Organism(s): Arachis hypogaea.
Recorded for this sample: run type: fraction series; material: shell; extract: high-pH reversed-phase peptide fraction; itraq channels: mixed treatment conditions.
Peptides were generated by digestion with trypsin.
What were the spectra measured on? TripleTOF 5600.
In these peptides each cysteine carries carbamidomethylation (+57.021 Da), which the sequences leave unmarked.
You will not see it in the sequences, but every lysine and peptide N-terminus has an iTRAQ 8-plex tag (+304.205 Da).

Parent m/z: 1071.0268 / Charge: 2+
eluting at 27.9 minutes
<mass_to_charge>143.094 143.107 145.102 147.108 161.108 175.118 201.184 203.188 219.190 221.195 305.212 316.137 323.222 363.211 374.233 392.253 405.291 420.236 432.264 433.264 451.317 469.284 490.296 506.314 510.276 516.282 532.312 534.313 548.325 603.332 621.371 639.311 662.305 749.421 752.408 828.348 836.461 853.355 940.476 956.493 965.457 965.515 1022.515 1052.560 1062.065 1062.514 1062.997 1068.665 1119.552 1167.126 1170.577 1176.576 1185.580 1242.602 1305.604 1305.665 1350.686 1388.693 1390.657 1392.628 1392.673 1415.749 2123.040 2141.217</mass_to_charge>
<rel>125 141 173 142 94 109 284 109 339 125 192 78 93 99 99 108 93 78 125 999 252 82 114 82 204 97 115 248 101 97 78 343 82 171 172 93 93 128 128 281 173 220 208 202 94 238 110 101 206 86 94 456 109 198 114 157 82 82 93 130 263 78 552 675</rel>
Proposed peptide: QTSQSEGYGFIEFTSR
Match confidence: high
Alternatives: none found
Mods: only the fixed ones
Precursor error: +0.5 ppm
Bond coverage: 12 of 15
Protein: RRM domain-containing protein (Ahy_A01g000809, A0A445ELG4)
Protein positions: 103-118
Observed mass: 2140.039 Da
Stretches of unproven order: S3-Q4, F13-S15
Annotated peaks: 175.118: y1+ +R, 510.276: y4+ +FTS, 639.311: y5+ +E, 752.408: y6+ +I, 956.493: y8+ +GF, 1119.552: y9+ +Y, 1176.576: y10+ +G, 1305.604: y11+ +E, 1392.628: y12+ +S, 433.264: b1+ +Q, 534.313: b2+ +T, 749.421: b4+ +SQ, 836.461: b5+ +S, 1022.515: b7+ +EG, 1185.580: b8+ +Y, 1242.602: b9+ +G, 603.332: b3-H2O+, 506.314: a2+, 1062.514: precursor-NH3++, 305.212: cleaved tag